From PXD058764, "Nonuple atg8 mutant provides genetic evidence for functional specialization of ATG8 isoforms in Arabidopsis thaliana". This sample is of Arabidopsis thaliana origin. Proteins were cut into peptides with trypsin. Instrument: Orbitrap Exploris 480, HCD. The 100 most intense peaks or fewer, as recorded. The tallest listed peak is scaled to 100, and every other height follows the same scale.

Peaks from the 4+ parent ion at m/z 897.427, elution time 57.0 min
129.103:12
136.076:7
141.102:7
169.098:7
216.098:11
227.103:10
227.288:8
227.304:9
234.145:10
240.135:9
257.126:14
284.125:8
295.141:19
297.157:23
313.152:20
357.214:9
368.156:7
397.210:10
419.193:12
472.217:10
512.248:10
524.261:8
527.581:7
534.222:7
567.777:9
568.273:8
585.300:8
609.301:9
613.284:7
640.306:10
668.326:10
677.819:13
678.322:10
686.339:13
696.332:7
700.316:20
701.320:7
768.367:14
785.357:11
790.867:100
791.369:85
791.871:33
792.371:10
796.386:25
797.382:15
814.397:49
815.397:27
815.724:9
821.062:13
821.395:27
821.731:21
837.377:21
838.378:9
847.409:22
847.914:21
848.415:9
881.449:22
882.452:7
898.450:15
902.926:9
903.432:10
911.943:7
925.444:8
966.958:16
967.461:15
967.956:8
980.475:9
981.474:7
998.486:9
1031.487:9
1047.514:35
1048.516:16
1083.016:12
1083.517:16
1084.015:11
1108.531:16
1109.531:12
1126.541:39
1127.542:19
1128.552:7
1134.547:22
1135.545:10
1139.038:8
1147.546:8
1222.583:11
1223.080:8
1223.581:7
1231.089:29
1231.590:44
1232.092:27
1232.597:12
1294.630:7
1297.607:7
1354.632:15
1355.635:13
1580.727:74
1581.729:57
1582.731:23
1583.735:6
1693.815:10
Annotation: 234.145 [y2 +SK]; 397.210 [y3 +Y]; 613.284 [y5 +SE]; 700.316 [y6 +S]; 837.377 [y7 +H]; 419.193 [y7++]; 1047.514 [y9 +PI]; 524.261 [y9++]; 1134.547 [y10 +S]; 567.777 [y10++]; 1297.607 [y11 +Y]; 1354.632 [y12 +G]; 677.819 [y12++]; 1580.727 [y14 +PE]; 790.867 [y14++]; 527.581 [y14+++]; 1693.815 [y15 +L]; 847.409 [y15++]; 1083.016 [y19++]; 1231.089 [y22++ +PAQ]; 821.062 [y22+++]; 357.214 [b3 +EKV]; 686.339 [b6 +EAE]; 814.397 [b7 +Q]; 998.486 [b9 +PS]; 1126.541 [b10 +Q]; 1294.630 [b12 +PA]; 1147.546 [b31+++]; 129.103 [y1-H2O]; 640.306 [y11-H2O++]; 902.926 [y16-NH3++]; 966.958 [y17-NH3++]; 1222.583 [y22-NH3++]; 240.135 [b2-H2O]; 668.326 [b6-H2O]; 796.386 [b7-H2O]; 980.475 [b9-H2O]; 1108.531 [b10-H2O]; 141.102 [internal-PA-CO]; 169.098 [internal-PA]; 216.098 [internal-SQ]; 227.103 [internal-PE]; 257.126 [internal-QQ]; 284.125 [internal-PEG]; 295.141 [internal-QPS-H2O]; 297.157 [internal-QPA]; 313.152 [internal-QPS]; 472.217 [internal-QSQQ]; 512.248 [internal-PAQSQ]; 534.222 [internal-PEGYS]; 609.301 [internal-PSQPAQ]; 136.076 [Imm-Y]; 678.322 [y12++ M+1]; 701.320 [y6 M+1]; 791.369 [y14++ M+1]; 791.871 [y14++ M+2]; 792.371 [y14++ M+3]; 815.397 [b7 M+1]; 821.395 [y22+++ M+1]; 821.731 [y22+++ M+2]; 838.378 [y7 M+1]; 847.914 [y15++ M+1]; 848.415 [y15++ M+2]; 903.432 [y16-NH3++ M+1]; 967.461 [y17-NH3++ M+1]; 967.956 [y17-NH3++ M+2]; 981.474 [b9-H2O M+1]; 1048.516 [y9 M+1]; 1083.517 [y19++ M+1]; 1084.015 [y19++ M+2]; 1109.531 [b10-H2O M+1]; 1127.542 [b10 M+1]; 1128.552 [b10 M+2]; 1135.545 [y10 M+1]; 1223.080 [y22-NH3++ M+1]; 1223.581 [y22-NH3++ M+2]; 1231.590 [y22++ M+1]; 1232.092 [y22++ M+2]; 1232.597 [y22++ M+3]; 1355.635 [y12 M+1]; 1581.729 [y14 M+1]; 1582.731 [y14 M+2]; 1583.735 [y14 M+3]
Top hit: EKVEAEQPSQPAQSQQQLPEGYSPIHSSEYSK, probability 99%
Mods: none | Chemical formula: C154H236N42O57 | Theoretical neutral mass: 3585.6859 Da | Bonds covered: 19 of 31 | Protein match: Binding partner of ACD11 1 (BPA1, Q9LFD5) | Protein positions: 227-258 | Species: Arabidopsis thaliana | Neutral mass: 3585.679 Da | Order not fixed by the main ion series: E1-V3, E4-E6, P8-S9, P11-A12, S14-Q17, P19-E20, P24-I25, S28-E29